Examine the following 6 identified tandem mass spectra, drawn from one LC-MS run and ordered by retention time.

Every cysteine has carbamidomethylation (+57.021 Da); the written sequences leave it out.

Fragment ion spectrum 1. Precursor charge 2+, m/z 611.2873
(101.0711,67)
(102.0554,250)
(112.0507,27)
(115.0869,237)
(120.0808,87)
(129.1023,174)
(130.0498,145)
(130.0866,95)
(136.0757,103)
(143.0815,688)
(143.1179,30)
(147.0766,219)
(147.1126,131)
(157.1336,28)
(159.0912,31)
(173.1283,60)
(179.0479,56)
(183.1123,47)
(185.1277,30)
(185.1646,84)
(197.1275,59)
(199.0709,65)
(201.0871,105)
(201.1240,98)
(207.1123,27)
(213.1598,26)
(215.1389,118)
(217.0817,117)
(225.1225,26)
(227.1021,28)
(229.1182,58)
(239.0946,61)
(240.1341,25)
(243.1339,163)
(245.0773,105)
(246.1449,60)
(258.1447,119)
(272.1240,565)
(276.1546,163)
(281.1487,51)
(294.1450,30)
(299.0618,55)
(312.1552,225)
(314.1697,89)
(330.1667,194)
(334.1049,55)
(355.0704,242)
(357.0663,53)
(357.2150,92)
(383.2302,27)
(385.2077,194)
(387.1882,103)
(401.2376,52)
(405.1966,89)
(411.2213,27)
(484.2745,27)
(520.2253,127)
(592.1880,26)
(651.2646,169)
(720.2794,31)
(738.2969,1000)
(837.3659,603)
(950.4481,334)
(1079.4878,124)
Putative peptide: AAELVSMDEEK
Est. probability: 99%
PTMs: none
Precursor mass error: +0.5 ppm
Organism: Homo sapiens
Precursor neutral mass: 1220.560 Da
Fragment matches:
* 738.2969 = y6
* 143.0815 = b2
* 837.3659 = y7
* 272.1240 = b3
* 950.4481 = y8
* 102.0554 = E immonium
* 115.0869 = a2
* 385.2077 = b4
* 129.1023 = y1-H2O
* 651.2646 = y5
* 276.1546 = y2
* 243.1339 = EL internal
* 147.1126 = y1
* 520.2253 = y4
* 1079.4878 = y9
* 258.1447 = y2-H2O
* 215.1389 = EL-CO internal
* 217.0817 = DE-CO internal
* 201.0871 = AE internal
* 245.0773 = DE internal
* 387.1882 = y3-H2O
* 130.0866 = y1-NH3
* 357.2150 = a4
* 405.1966 = y3
* 314.1697 = AEL internal
* 185.1646 = LV-CO internal
* 334.1049 = SMD internal
* 720.2794 = y6-H2O
* 484.2745 = b5
* 213.1598 = LV internal
* 225.1225 = EL-H2O internal

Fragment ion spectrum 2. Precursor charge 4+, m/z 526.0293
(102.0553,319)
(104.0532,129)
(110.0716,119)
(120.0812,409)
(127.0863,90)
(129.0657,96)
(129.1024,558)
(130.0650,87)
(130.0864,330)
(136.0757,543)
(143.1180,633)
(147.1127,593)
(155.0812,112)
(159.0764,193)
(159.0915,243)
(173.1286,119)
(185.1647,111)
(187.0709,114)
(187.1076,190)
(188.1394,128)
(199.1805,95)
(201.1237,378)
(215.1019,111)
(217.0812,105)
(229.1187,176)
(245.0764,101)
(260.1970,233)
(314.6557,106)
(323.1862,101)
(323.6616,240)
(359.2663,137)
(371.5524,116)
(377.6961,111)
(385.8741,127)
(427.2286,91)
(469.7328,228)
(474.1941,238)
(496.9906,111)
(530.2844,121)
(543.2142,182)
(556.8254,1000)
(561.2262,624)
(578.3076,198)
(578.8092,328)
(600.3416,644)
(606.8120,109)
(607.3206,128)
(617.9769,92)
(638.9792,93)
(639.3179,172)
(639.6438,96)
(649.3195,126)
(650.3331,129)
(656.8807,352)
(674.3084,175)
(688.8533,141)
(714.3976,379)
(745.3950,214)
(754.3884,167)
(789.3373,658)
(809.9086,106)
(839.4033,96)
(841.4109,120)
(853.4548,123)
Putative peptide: SRDDSLDLSPQGRLSDVLK
Est. probability: 99%
PTMs: none
Precursor mass error: +3.3 ppm
Organism: Homo sapiens
Precursor neutral mass: 2100.088 Da
Fragment matches:
* 556.8254 = y10 2+
* 789.3373 = b7
* 600.3416 = y11 2+
* 561.2262 = b5
* 147.1127 = y1
* 129.1024 = y1-H2O
* 714.3976 = y13 2+
* 656.8807 = y12 2+
* 130.0864 = y1-NH3
* 474.1941 = b4
* 260.1970 = y2
* 543.2142 = b5-H2O
* 674.3084 = b6
* 359.2663 = y3
* 371.5524 = y10 3+

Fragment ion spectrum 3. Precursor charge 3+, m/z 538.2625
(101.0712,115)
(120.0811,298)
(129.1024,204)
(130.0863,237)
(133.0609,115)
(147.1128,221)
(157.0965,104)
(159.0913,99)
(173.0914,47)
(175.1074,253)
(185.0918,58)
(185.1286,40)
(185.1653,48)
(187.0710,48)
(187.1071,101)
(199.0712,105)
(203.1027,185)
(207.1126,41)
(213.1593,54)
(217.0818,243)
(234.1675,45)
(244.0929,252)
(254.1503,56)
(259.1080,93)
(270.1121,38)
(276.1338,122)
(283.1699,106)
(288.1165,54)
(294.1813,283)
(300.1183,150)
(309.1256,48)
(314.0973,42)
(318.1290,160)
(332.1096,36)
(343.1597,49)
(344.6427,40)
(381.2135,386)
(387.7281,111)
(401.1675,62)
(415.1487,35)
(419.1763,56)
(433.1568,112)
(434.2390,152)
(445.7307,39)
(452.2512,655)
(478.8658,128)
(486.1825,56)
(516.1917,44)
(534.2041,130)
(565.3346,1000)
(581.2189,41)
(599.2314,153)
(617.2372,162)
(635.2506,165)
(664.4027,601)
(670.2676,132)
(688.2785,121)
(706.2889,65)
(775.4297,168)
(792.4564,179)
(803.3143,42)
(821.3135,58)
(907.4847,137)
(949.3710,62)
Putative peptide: TTDTDTADQVIASFK
Est. probability: 99%
PTMs: none
Precursor mass error: +1.8 ppm
Organism: Homo sapiens
Precursor neutral mass: 1611.766 Da
Fragment matches:
* 565.3346 = y5
* 452.2512 = y4
* 664.4027 = y6
* 381.2135 = y3
* 120.0811 = F immonium
* 294.1813 = y2
* 175.1074 = a2
* 244.0929 = DQ internal
* 217.0818 = TD internal
* 130.0863 = y1-NH3
* 147.1128 = y1
* 129.1024 = y1-H2O
* 203.1027 = b2
* 792.4564 = y7
* 775.4297 = y7-NH3
* 635.2506 = b6
* 617.2372 = b6-H2O
* 318.1290 = b3
* 434.2390 = y4-H2O
* 300.1183 = b3-H2O
* 907.4847 = y8
* 534.2041 = b5
* 688.2785 = b7-H2O
* 101.0712 = Q immonium
* 433.1568 = TDTD internal
* 387.7281 = y7-H2O 2+
* 283.1699 = y5 2+
* 199.0712 = TD-H2O internal
* 706.2889 = b7
* 401.1675 = b4-H2O
* 949.3710 = b9
* 185.0918 = b2-H2O
* 821.3135 = b8
* 419.1763 = b4
* 288.1165 = DTA internal
* 213.1593 = VI internal
* 343.1597 = DQV internal
* 185.1653 = VI-CO internal
* 187.0710 = AD internal
* 173.0914 = TA internal
* 516.1917 = b5-H2O
* 314.0973 = DTD-H2O internal
* 185.1286 = IA internal
* 445.7307 = y8-NH3 2+
* 332.1096 = DTD internal

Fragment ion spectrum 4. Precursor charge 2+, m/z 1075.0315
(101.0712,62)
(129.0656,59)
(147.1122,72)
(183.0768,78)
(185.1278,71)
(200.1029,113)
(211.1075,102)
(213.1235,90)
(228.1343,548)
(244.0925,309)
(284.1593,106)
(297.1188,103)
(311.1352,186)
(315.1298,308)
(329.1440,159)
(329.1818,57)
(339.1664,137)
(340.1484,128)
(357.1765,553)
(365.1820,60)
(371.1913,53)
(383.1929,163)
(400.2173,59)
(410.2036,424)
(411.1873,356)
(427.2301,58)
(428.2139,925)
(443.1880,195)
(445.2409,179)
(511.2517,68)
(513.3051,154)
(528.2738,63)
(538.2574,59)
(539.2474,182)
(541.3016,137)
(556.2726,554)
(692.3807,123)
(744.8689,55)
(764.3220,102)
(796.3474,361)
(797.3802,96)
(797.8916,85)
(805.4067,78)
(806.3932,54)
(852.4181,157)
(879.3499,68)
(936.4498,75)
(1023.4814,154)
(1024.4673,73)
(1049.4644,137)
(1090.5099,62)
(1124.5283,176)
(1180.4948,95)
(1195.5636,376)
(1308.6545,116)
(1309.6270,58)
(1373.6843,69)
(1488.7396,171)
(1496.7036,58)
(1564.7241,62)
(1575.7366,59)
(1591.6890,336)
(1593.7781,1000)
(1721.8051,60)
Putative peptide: LNEAQPSTIATSMRDSLIDS
Est. probability: 98%
PTMs: none
Precursor mass error: +5.4 ppm
Organism: Homo sapiens
Precursor neutral mass: 2148.048 Da
Fragment matches:
* 1593.7781 = y15
* 428.2139 = b4
* 556.2726 = b5
* 357.1765 = b3
* 228.1343 = b2
* 410.2036 = b4-H2O
* 1195.5636 = y11
* 411.1873 = b4-NH3
* 244.0925 = NE internal
* 315.1298 = NEA internal
* 443.1880 = NEAQ internal
* 311.1352 = EAQ-H2O internal
* 539.2474 = b5-NH3
* 1124.5283 = y10
* 329.1440 = EAQ internal
* 852.4181 = y16-H2O 2+
* 1023.4814 = y9
* 339.1664 = b3-H2O
* 340.1484 = b3-NH3
* 1308.6545 = y12
* 200.1029 = AQ internal
* 297.1188 = NEA-H2O internal
* 211.1075 = b2-NH3
* 805.4067 = y7
* 936.4498 = y8
* 185.1278 = IA internal
* 528.2738 = a5
* 101.0712 = Q immonium
* 400.2173 = a4
* 538.2574 = b5-H2O
* 329.1818 = a3

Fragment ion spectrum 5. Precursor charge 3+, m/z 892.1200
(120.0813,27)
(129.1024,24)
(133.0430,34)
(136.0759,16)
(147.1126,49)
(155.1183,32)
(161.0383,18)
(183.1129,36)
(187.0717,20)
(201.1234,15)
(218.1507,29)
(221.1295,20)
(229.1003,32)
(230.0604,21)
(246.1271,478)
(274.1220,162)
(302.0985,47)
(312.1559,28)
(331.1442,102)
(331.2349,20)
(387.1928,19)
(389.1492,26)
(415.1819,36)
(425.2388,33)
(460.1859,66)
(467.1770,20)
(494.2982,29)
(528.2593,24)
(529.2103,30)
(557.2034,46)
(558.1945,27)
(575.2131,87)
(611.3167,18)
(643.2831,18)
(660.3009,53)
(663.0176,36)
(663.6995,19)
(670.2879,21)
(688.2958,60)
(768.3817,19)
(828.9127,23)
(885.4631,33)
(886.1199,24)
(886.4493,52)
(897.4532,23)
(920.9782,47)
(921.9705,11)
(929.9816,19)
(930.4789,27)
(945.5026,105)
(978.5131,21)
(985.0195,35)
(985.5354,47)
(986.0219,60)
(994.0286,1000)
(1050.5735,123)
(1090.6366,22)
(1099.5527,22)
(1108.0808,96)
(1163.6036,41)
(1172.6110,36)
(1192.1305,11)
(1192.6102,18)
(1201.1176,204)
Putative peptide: CLGEDLPPTTELEEGLRNGVYLAK
Est. probability: 90%
PTMs: only the fixed ones
Precursor mass error: +2.3 ppm
Organism: Homo sapiens
Precursor neutral mass: 2673.338 Da
Fragment matches:
* 994.0286 = y18 2+
* 246.1271 = a2
* 1201.1176 = y22 2+
* 274.1220 = b2
* 1050.5735 = y19 2+
* 945.5026 = y17 2+
* 331.1442 = b3
* 1108.0808 = y20 2+
* 575.2131 = b5
* 460.1859 = b4
* 688.2958 = b6
* 660.3009 = a6
* 886.4493 = parent-NH3 3+
* 147.1126 = y1
* 302.0985 = GED internal
* 557.2034 = b5-H2O
* 1163.6036 = y21-H2O 2+
* 1172.6110 = y21 2+
* 415.1819 = LGED internal
* 985.0195 = y18-H2O 2+
* 133.0430 = a1
* 494.2982 = y4
* 218.1507 = y2
* 129.1024 = y1-H2O
* 886.1199 = parent-H2O 3+
* 1090.6366 = y10
* 670.2879 = b6-H2O
* 331.2349 = y3
* 187.0717 = GE internal
* 1192.6102 = y22-NH3 2+
* 136.0759 = Y immonium
* 201.1234 = y2-NH3

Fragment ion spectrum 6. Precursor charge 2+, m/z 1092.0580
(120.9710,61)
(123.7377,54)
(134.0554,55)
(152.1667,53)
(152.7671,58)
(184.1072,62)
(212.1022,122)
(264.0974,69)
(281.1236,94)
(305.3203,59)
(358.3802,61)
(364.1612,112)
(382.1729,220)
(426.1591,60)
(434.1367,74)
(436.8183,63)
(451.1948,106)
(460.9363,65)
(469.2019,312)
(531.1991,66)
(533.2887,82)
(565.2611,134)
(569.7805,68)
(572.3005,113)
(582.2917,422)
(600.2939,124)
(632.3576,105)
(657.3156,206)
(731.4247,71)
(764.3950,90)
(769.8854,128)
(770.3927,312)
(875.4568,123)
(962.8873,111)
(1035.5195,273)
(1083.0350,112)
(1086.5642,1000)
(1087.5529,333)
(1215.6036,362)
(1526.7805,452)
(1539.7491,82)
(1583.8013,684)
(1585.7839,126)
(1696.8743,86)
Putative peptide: NPSTSLGPTLEPEEVVNRLM
Est. probability: 90%
PTMs: none
Precursor mass error: +3.4 ppm
Organism: Homo sapiens
Precursor neutral mass: 2182.101 Da
Fragment matches:
* 1086.5642 = y9
* 1583.8013 = y14
* 1526.7805 = y13
* 582.2917 = b6-H2O
* 1215.6036 = y10
* 469.2019 = b5-H2O
* 382.1729 = b4-H2O
* 657.3156 = b7
* 600.2939 = b6
* 212.1022 = b2
* 572.3005 = a6
* 1083.0350 = parent-H2O 2+
* 632.3576 = y5
* 281.1236 = b3-H2O
* 1696.8743 = y15
* 533.2887 = y4
* 731.4247 = y6
* 184.1072 = a2

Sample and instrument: Sample: Homo sapiens. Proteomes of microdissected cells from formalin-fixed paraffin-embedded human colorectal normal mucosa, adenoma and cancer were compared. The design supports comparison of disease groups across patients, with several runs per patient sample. Conditions of this sample: material: colorectal tissue, microdissected cells (FFPE); clinical group: cancer. The method of fragmentation was HCD.